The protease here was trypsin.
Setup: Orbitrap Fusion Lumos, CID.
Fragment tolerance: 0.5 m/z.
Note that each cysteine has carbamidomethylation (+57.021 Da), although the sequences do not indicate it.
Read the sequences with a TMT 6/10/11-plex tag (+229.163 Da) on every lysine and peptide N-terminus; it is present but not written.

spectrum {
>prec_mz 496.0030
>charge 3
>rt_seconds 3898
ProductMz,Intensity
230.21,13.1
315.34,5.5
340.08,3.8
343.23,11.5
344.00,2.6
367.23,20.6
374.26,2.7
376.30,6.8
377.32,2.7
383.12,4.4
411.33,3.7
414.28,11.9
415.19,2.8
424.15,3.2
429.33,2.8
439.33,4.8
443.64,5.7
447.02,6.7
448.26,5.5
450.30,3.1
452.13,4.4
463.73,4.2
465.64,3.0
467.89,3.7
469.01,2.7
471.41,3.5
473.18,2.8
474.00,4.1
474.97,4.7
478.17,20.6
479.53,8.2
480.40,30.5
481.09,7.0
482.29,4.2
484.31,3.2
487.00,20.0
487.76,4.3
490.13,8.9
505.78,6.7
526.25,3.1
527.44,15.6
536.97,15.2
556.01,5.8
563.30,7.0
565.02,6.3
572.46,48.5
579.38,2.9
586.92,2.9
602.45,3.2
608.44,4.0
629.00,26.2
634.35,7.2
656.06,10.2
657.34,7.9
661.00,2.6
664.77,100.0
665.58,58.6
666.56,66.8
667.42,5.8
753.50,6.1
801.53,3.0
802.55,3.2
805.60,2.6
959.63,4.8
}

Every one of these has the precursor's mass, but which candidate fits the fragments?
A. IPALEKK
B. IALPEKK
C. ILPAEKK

B
Per candidate, the matched b and y ions number 6 for A, 11 for B and 6 for C.

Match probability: 98%
Matched peaks: 376.30 = y_1, 367.23 = y_2²⁺, 959.63 = y_4, 480.40 = y_4²⁺, 536.97 = y_5²⁺, 572.46 = y_6²⁺, 343.23 = b_1, 414.28 = b_2, 527.44 = b_3, 753.50 = b_5, 556.01 = b_6²⁺, 490.13 = prec-H2O³⁺, 415.19 = b_2 13C